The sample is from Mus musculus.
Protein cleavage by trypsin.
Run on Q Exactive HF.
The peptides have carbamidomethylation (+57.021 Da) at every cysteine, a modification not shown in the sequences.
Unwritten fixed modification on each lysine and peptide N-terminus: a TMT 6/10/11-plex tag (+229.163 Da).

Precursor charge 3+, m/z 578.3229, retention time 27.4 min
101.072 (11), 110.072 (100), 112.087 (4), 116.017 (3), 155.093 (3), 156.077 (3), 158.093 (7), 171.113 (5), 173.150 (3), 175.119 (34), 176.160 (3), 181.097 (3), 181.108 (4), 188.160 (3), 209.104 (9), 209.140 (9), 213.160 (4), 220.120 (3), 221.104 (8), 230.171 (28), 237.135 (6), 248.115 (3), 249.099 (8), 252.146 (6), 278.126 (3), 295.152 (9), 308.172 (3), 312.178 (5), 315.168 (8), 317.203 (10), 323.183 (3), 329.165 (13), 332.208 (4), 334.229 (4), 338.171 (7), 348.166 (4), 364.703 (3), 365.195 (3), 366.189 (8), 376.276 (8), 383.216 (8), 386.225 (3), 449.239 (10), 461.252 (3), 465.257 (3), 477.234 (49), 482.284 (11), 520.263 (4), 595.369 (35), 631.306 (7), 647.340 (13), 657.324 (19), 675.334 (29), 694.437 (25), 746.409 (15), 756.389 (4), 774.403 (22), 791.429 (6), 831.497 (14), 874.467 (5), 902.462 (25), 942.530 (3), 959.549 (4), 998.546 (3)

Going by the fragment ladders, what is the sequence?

Since the precursor at m/z 578.3229 has charge 3+, its neutral mass is 1731.947 Da.

y series (read from the C-terminus; start 19.018, water plus a proton):
y1 175.119: +156.101 = R
y2 312.178: +137.059 = H
y3 383.216: +71.038 = A
y4 482.284: +99.068 = V
y5 595.369: +113.085 = L/I
y6 694.437: +99.068 = V
y7 831.497: +137.060 = H
y8 959.549: +128.052 = Q
The whole peptide (MH+) lies 773.41 above the last y ion, matching an unassigned stretch

The b ions, taken from the N-terminus, build up from a proton (1.007):
b1 317.203: +316.196 = S with the terminal +229.16
b2 477.234: +160.031 = C(+57.02)
b4 675.334: +198.100 = a gap that may be P + T (this step gives no order)
b5 774.403: +99.069 = V
b6 902.462: +128.059 = Q

What the steps support is SC[198.100 Da]VQHVLVAHR; they leave the rest open. Read L as L or I.

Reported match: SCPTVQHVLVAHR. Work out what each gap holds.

- PT: calculated 198.100, observed 198.100
Whole peptide: calculated 1731.941 Da, measured 1731.947.

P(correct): 99%
Assignments:
imm. H	110.072
b2	477.234
y5	595.369
y1	175.119
b4	675.334
whole tag	230.171
y6	694.437
b6	902.462
b5	774.403
b4-H2O	657.324
a5	746.409
y7	831.497
a4	647.340
imm. Q	101.072
y4	482.284
a2	449.239
b1	317.203
y2-NH3	295.152
int(HV-CO)	209.140
int(AH)	209.104
y3-NH3	366.189
y3	383.216
y1-NH3	158.093
int(HV)	237.135
y2	312.178
int(VA)	171.113
a6	874.467
y8	959.549
int(VL)	213.160
b5-H2O	756.389
int(AH-CO)	181.108
imm. R-NH3	112.087
b7++	520.263
y4-NH3	465.257
int(VQH)	365.195
y8-NH3	942.530
int(VAH)	308.172